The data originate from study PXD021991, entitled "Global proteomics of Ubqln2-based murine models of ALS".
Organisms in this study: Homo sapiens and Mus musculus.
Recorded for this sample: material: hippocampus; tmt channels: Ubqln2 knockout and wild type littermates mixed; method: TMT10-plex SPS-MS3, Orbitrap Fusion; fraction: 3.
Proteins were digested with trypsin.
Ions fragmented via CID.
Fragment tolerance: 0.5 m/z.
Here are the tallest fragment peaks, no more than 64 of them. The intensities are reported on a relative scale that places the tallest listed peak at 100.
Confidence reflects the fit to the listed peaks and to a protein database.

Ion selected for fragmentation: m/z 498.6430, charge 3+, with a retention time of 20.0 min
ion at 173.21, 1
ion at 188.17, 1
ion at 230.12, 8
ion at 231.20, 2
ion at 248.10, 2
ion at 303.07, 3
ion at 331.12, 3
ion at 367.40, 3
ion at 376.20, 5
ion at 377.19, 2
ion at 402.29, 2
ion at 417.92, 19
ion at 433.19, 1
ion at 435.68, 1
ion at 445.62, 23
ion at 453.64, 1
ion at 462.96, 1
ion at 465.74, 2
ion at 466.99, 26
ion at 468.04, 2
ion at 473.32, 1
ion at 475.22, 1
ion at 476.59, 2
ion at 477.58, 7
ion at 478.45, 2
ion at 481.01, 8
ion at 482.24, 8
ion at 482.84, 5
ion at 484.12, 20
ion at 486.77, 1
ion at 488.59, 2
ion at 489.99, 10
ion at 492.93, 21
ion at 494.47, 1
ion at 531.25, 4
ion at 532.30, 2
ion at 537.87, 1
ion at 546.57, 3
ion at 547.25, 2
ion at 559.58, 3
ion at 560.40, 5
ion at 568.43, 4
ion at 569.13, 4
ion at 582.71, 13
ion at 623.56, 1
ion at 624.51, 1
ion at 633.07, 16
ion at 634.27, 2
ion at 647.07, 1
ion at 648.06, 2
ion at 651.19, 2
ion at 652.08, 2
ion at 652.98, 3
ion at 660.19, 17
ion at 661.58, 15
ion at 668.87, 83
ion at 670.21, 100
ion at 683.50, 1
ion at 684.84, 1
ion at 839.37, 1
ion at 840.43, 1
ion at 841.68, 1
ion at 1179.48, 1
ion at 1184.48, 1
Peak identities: y1 +K(+229.16) 376.20, y2++ +K(+229.16) 367.40, y3++ +T 417.92, y4++ +E 482.24, y5++ +E 547.25, y6++ +A 582.71, b1 +(+229.16)-T 331.12, b3 +AE 531.25, b4 +E 660.19, b6++ +TK(+229.16) 559.58, a1 303.07, precursor-H2O+++ 492.93, y1 M+1 377.19
Sequences that fit:
#1 (+229.16)-TAEETK(+229.16)K(+229.16) - 98%
Molecular formula: C57[13C]12H119N12[15N]3O20; Calculated monoisotopic mass: 1492.9069 Da; Matched intensity: 21%; Cleavages seen: 6 of 6; Species: Mus musculus; Stretches of unproven order: none